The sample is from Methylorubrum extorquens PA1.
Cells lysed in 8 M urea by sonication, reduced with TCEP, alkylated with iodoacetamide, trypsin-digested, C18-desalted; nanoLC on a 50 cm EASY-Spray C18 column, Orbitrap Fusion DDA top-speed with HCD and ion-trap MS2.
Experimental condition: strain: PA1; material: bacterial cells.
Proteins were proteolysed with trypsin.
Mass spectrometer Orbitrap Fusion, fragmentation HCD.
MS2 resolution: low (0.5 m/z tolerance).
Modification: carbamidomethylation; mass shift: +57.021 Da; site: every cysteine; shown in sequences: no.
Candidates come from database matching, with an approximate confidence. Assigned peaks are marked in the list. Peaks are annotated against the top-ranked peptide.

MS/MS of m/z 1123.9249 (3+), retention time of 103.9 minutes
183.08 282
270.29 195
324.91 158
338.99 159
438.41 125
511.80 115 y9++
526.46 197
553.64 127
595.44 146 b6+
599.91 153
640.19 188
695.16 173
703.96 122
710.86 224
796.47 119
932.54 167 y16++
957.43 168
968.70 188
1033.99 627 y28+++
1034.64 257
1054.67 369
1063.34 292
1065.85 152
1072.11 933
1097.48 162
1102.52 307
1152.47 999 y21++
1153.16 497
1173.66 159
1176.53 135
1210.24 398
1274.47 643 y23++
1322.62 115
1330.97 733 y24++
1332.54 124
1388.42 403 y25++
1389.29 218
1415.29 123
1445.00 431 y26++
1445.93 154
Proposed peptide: AISPILDLEDPVGDAYYLEVSSPGIDRPLVR
Conf.: 0.90
PTMs: none
Theoretical neutral mass: 3368.7504 Da
Error: +0.7 ppm
Bond coverage: 8 of 30
Species: Methylorubrum extorquens
Residues whose order the peaks leave open: A1-S3, P4-I5, E9-D10, P11-A15, Y16-S22, P23-R31